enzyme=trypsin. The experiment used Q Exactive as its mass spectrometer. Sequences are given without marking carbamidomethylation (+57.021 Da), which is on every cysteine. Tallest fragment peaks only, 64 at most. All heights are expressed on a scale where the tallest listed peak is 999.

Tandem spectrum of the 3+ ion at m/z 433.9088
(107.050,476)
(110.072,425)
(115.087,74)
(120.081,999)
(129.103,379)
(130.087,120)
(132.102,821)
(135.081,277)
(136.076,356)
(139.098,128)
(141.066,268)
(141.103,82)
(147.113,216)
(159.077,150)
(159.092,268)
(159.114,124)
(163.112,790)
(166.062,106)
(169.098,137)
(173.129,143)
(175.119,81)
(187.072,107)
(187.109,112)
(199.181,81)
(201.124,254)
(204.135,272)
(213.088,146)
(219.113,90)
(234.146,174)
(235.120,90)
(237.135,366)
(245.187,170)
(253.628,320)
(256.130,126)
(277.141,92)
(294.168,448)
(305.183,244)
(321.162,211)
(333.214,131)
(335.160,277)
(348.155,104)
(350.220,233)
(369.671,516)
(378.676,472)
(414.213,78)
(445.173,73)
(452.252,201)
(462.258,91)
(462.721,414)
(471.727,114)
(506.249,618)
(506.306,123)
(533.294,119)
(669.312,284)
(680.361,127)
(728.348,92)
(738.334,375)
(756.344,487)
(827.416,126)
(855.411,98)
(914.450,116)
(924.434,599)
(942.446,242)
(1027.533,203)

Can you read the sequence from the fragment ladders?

Precursor m/z 433.9088, charge 3+, neutral mass 1298.705 Da.

For the b series, read from the N-terminus and start from a proton (1.007):
b2 294.168: +293.161 = a gap consistent with H + R
b4 506.249: +212.081 = a gap consistent with D + P
b5 669.312: +163.063 = Y
b6 756.344: +87.032 = S
b7 855.411: +99.067 = V
b8 942.446: +87.035 = S
Step from the last b ion to MH+ less water: 339.26 = a stretch of undetermined residues

So far the sequence reads {293.161}{212.081}YSVS{339.26}, with masses in place of the unread parts.

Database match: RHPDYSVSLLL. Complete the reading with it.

RH accounts for the 293.161 gap (calc. 293.160).
PD accounts for the 212.081 gap (calc. 212.080).
LLL accounts for the 339.26 gap (calc. 339.252).
The peptide's calculated mass is 1298.698 Da.

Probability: 0.99
Ion assignments: immonium H 110.072, y1 132.102, immonium Y 136.076, int. SL-CO 173.129, b3-H2O 2+ 187.109, int. SL 201.124, int. PD 213.088, int. HP 235.120, y2 245.187, b4 2+ 253.628, b2-NH3 277.141, b2 294.168, b5 2+ 335.160, b6-H2O 2+ 369.671, b6 2+ 378.676, b8-H2O 2+ 462.721, b8 2+ 471.727, b4 506.249, b5 669.312, a6 728.348, b6-H2O 738.334, b6 756.344, a7 827.416, b7 855.411, a8 914.450, b8-H2O 924.434, b8 942.446